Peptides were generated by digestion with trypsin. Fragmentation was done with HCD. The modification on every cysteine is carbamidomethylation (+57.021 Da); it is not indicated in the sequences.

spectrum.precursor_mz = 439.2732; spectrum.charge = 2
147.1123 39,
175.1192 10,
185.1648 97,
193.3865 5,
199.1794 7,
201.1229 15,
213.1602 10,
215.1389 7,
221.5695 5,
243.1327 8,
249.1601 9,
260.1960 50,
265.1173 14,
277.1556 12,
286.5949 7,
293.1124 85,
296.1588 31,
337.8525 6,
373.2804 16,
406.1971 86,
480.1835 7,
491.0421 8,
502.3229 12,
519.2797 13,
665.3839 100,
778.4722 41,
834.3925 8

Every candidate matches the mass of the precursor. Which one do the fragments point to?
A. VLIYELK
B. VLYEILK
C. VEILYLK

B (VLYEILK). Tally of matched b and y ions: 5 for A, 7 for B and 3 for C.

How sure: 99%
Peak annotations: 147.1123: y1, 185.1648: a2, 213.1602: b2, 215.1389: int EI-CO, 243.1327: int EI, 249.1601: int LY-CO, 260.1960: y2, 265.1173: int YE-CO, 277.1556: int LY, 293.1124: int YE, 373.2804: y3, 406.1971: int LYE, 502.3229: y4, 519.2797: int LYEI, 665.3839: y5, 778.4722: y6